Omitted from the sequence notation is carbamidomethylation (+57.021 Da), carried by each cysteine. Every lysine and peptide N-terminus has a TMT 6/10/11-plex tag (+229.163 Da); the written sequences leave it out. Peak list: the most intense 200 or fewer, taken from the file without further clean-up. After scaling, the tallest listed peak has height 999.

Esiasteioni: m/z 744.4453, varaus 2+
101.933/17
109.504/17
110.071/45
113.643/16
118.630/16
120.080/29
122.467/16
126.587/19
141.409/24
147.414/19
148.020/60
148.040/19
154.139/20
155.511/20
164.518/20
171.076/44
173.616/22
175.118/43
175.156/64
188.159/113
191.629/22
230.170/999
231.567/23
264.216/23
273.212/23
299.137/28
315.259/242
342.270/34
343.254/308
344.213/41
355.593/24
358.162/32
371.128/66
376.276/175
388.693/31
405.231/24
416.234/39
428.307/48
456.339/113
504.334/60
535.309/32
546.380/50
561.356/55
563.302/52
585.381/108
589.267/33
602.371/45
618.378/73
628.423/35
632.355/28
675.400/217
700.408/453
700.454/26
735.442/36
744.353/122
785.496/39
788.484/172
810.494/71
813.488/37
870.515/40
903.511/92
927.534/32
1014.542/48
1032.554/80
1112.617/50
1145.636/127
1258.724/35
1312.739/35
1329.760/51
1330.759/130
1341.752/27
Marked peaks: 376.276 (y1+); 504.334 (y2+); 561.356 (y3+); 618.378 (y4+); 675.400 (y5+); 788.484 (y6+); 903.511 (y7+); 1032.554 (y8+); 1145.636 (y9+); 343.254 (b1+); 456.339 (b2+); 585.381 (b3+); 700.408 (b4+); 813.488 (b5+); 870.515 (b6+); 927.534 (b7+); 1112.617 (b9+); 1014.542 (y8-H2O+); 315.259 (a1+); 785.496 (a5+); 735.442 (prec-H2O++); 358.162 (internal LED); 230.170 (whole tag)
Proposed peptide: ILEDIGGGQK
Estimated confidence: very high, 99%
Mods: only the fixed ones | Molecular formula: C60[13C]8H116N14[15N]2O20 | Share of listed intensity explained: 66% | Bond coverage: 9 of 9 | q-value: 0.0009 | Protein: Plastin-2 (Lcp1, Q61233) | Residues: 506-515 | Protein's organism: Mus musculus | Neutral mass: 1486.876 Da | Termini: one end was not made by the enzyme | Order taken from the database: none

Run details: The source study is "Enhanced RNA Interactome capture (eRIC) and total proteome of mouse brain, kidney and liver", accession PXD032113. The sample was prepared from Mus musculus. Ex vivo enhanced RNA interactome capture (eRIC) was used to define the RNA-bound proteomes of mouse brain, kidney and liver, comparing UV-crosslinked organ cryosections with non-crosslinked controls and with the total proteome input. Conditions of this sample: strain: C57BL/6J; genotype: wild type. Protein digestion was performed with trypsin. Measurements were performed with Orbitrap Fusion Lumos as the instrument.